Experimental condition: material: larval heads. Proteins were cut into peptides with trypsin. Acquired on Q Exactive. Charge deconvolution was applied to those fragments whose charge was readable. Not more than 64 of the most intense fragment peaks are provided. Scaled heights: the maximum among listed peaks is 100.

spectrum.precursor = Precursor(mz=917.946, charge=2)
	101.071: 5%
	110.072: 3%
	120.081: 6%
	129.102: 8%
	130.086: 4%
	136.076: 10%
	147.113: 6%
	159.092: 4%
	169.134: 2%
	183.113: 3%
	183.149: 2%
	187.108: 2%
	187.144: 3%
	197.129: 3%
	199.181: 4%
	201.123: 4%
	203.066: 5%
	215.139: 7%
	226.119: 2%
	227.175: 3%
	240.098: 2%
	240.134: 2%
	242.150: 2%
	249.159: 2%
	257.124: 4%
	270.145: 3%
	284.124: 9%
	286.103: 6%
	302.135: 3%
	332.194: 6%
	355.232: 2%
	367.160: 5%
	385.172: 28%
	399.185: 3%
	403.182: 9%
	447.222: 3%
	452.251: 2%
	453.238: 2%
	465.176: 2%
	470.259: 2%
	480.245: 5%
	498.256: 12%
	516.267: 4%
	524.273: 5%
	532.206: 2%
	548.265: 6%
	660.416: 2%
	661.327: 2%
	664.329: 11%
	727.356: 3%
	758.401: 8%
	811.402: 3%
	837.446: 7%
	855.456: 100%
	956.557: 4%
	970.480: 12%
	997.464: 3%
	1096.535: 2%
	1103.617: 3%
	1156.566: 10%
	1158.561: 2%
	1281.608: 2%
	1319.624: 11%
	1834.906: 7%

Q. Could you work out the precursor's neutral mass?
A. A neutral mass of 1833.877 Da follows from (m/z − 1.00728) × 2.

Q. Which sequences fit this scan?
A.
#1 DSVTLYWDPPLTDGGAK [99%]

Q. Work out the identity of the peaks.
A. 147.113 is y1; 332.194 is y4; 447.222 is y5; 548.265 is y6; 758.401 is y8; 855.456 is y9; 970.480 is y10; 1156.566 is y11; 1319.624 is y12; 203.066 is b2; 302.135 is b3; 403.182 is b4; 516.267 is b5; 129.102 is y1-H2O; 130.086 is y1-NH3; 201.123 is y2-NH3; 837.446 is y9-H2O; 284.124 is b3-H2O; 385.172 is b4-H2O; 498.256 is b5-H2O; 661.327 is b6-H2O; 187.108 is internal SV; 187.144 is internal TL-CO; 197.129 is internal TL-H2O; 215.139 is internal TL; 465.176 is internal YWD; 524.273 is internal PPLTD; 136.076 is immonium Y; 159.092 is immonium W

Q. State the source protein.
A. Titin isoform X1 (ttn.1, A0AC58GHJ4), residues 19556 to 19572.